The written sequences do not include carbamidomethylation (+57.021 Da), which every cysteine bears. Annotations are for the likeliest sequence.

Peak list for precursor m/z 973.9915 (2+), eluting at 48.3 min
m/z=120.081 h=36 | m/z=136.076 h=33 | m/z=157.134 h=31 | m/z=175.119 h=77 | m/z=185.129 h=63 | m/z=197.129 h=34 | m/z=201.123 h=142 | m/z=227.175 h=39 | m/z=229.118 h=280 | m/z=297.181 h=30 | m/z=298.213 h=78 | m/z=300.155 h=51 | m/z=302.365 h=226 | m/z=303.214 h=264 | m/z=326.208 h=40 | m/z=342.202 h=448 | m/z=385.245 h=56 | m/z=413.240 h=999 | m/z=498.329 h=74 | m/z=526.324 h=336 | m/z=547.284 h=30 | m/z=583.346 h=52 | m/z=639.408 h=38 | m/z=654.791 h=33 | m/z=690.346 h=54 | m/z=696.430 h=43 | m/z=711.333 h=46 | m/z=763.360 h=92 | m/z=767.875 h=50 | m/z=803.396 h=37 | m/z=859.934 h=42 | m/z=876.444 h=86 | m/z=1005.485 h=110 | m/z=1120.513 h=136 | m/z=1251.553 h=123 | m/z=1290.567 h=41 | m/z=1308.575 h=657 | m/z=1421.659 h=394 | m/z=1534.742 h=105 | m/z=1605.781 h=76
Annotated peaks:
m/z 157.13: internal IA-CO
m/z 175.12: y1
m/z 185.13: internal IA
m/z 201.12: a2
m/z 227.18: internal II
m/z 229.12: b2
m/z 298.21: internal IIA
m/z 303.21: y2
m/z 342.20: b3
m/z 385.25: a4
m/z 413.24: b4
m/z 498.33: a5
m/z 526.32: b5
m/z 547.28: y4
m/z 639.41: b6
m/z 654.79: y11++
m/z 696.43: b7
m/z 711.33: y12++
m/z 763.36: y6
m/z 767.88: y13++
m/z 803.40: y14++
m/z 859.93: y15++
m/z 876.44: y7
m/z 1005.49: y8
m/z 1120.51: y9
m/z 1251.55: y10
m/z 1290.57: y11-H2O
m/z 1308.58: y11
m/z 1421.66: y12
m/z 1534.74: y13
m/z 1605.78: y14
Likeliest peptide: DIIAILGMDELSEEDKR
Reliability: secure
Monoisotopic mass: 1945.9667 Da
Precursor error: +0.9 ppm
Matched intensity: 90%
Cleavages seen: 13 of 16
Protein match: ATP synthase subunit beta (atpD, Q5ZRA1)
Residues: 371-387
Residues whose order the peaks leave open: D1-I2, S12-E13, E14-D15

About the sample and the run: The sample derives from Legionella pneumophila. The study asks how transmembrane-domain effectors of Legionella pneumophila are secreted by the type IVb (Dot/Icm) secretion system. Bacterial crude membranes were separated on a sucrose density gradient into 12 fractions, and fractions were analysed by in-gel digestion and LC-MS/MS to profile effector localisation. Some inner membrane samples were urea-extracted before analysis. Proteolysis: trypsin. The peptide ions were fragmented by HCD; the mass spectrometer was Q Exactive.